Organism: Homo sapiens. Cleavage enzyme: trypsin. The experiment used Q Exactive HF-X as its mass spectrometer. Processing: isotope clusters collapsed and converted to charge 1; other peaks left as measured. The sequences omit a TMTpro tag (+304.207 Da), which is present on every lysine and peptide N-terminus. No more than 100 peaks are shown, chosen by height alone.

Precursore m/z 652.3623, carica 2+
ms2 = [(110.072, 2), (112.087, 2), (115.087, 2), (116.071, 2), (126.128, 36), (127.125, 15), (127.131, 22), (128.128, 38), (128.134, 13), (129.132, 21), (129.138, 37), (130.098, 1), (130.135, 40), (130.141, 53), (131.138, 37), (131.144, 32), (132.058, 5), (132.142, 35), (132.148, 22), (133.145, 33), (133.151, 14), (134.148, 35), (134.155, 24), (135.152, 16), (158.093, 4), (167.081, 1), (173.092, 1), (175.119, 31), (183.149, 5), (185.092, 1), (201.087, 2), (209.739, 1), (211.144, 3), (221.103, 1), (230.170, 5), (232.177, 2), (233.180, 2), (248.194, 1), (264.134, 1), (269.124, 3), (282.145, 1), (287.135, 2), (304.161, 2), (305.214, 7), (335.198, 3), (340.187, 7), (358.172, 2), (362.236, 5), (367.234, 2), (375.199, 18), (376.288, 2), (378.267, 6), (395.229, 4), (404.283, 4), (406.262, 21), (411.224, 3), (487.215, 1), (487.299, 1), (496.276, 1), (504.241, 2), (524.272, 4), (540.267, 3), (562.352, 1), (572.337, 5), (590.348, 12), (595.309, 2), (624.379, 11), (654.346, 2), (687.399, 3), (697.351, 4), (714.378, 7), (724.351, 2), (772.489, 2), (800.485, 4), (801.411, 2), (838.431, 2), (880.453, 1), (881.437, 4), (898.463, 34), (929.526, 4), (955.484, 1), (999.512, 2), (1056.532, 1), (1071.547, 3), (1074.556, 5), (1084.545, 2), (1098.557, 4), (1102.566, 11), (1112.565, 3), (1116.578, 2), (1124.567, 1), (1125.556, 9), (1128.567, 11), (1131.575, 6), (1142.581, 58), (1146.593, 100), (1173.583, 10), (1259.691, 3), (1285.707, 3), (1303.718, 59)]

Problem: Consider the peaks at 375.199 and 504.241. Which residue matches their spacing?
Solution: Peak-to-peak difference 129.042; matches glutamate (E), residue mass 129.043.

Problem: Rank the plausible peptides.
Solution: {"TPSPIEAER": 0.99}

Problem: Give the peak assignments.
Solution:
175.119: y1
304.161: y2
375.199: y3
504.241: y4
714.378: y6
801.411: y7
898.463: y8
406.262: b1
590.348: b3
687.399: b4
800.485: b5
929.526: b6
158.093: y1-NH3
287.135: y2-NH3
358.172: y3-NH3
487.215: y4-NH3
697.351: y6-NH3
880.453: y8-H2O
881.437: y8-NH3
572.337: b3-H2O
378.267: a1
562.352: a3
772.489: a5
1303.718: parent
264.134: internal PSP-H2O
282.145: internal PSP
340.187: internal PIE
395.229: internal PSPI
411.224: internal PIEA
524.272: internal PSPIE
540.267: internal PIEAE
595.309: internal PSPIEA
112.087: R-NH3 immonium
305.214: intact tag
126.128: tag reporter
127.125: tag reporter
127.131: tag reporter
128.128: tag reporter
128.134: tag reporter
129.132: tag reporter
129.138: tag reporter
130.135: tag reporter
130.141: tag reporter
131.138: tag reporter
131.144: tag reporter
132.142: tag reporter
132.148: tag reporter
133.145: tag reporter
133.151: tag reporter
134.148: tag reporter
134.155: tag reporter
135.152: tag reporter

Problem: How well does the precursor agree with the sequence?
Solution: Theory gives m/z 652.3625; the error is then -0.3 ppm.

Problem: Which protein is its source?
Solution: Titin (TTN, Q8WZ42), residues 12007 to 12015.